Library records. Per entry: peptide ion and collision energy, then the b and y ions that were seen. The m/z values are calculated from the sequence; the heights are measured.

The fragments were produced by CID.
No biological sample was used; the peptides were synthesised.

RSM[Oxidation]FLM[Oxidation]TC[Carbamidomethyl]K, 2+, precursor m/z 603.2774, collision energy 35
307.143/62 "y2"
391.176/23 "b3"
399.685/23 "b6(2+)"
408.191/62 "y3"
450.209/31 "b7(2+)"
530.225/77 "b8(2+)"
538.244/31 "b4"
555.227/38 "y4"
651.328/69 "b5"
668.311/15 "y5"
798.364/100 "b6"
815.379/8 "y6"
899.411/77 "b7"
1049.446/15 "y8"
1059.442/92 "b8"

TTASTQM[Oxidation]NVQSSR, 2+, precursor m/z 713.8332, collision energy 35
262.151/7 "y2"
274.140/5 "b3"
349.183/77 "y3"
477.242/93 "y4"
483.227/4 "y8(2+)"
533.751/2 "y9(2+)"
577.267/46 "y10(2+)"
590.278/21 "b6"
612.786/100 "y11(2+)"
690.353/54 "y6"
737.313/9 "b7"
837.388/52 "y7"
851.356/5 "b8"
950.425/36 "b9"
965.447/39 "y8"
1066.495/27 "y9"
1078.483/18 "b10"
1153.527/43 "y10"
1165.515/16 "b11"
1224.564/23 "y11"
1252.547/9 "b12"

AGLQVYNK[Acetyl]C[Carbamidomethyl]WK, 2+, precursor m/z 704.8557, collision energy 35
242.150/7 "b3"
333.192/5 "y2"
370.208/9 "b4"
469.277/19 "b5"
470.721/3 "y6(2+)"
493.223/18 "y3"
584.284/15 "y8(2+)"
631.803/1 "b10(2+)"
632.340/13 "b6"
640.826/12 "y9(2+)"
663.328/15 "y4"
669.337/2 "y10(2+)"
746.383/4 "b7"
777.371/37 "y5"
916.489/7 "b8"
940.435/100 "y6"
1039.503/46 "y7"
1076.519/5 "b9"
1167.562/6 "y8"
1262.599/10 "b10"

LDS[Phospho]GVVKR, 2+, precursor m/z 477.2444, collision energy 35
175.119/18 "y1"
229.118/14 "b2"
251.179/1 "y4(2+)"
279.690/5 "y5(2+)"
303.214/19 "y2"
363.189/100 "y6(2+)"
390.189/8 "b7(2+)"
396.117/24 "b3"
402.282/32 "y3"
420.702/16 "y7(2+)"
453.138/7 "b4"
501.351/7 "y4"
552.207/4 "b5"
558.372/49 "y5"
651.275/3 "b6"
725.371/7 "y6"
779.370/6 "b7"
840.398/2 "y7"

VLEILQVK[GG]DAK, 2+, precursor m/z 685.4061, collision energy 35
213.160/18 "b2"
218.150/14 "y2"
333.177/39 "y3"
342.202/44 "b3"
401.725/3 "y6(2+)"
455.286/46 "b4"
458.267/6 "y7(2+)"
514.809/6 "y8(2+)"
519.321/6 "b8(2+)"
568.370/35 "b5"
575.315/86 "y4"
576.835/31 "b9(2+)"
579.330/61 "y9(2+)"
612.353/1 "b10(2+)"
635.872/17 "y10(2+)"
674.383/54 "y5"
696.429/13 "b6"
795.497/42 "b7"
802.442/100 "y6"
915.526/100 "y7"
1028.610/46 "y8"
1037.635/28 "b8"
1152.662/29 "b9"
1157.652/30 "y9"
1223.699/14 "b10"

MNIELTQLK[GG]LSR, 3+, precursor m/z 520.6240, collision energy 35
175.119/3 "y1"
246.091/21 "b2"
262.151/27 "y2"
309.190/8 "y4(2+)"
359.175/8 "b3"
365.732/11 "y5(2+)"
375.235/21 "y3"
429.761/20 "y6(2+)"
480.285/19 "y7(2+)"
488.217/10 "b4"
536.827/25 "y8(2+)"
593.318/8 "b9(2+)"
601.301/36 "b5"
617.373/56 "y4"
649.860/12 "b10(2+)"
657.891/100 "y10(2+)"
693.376/2 "b11(2+)"
702.349/4 "b6"
714.912/41 "y11(2+)"
730.457/28 "y5"
830.408/6 "b7"
858.516/5 "y6"
943.492/3 "b8"
959.563/2 "y7"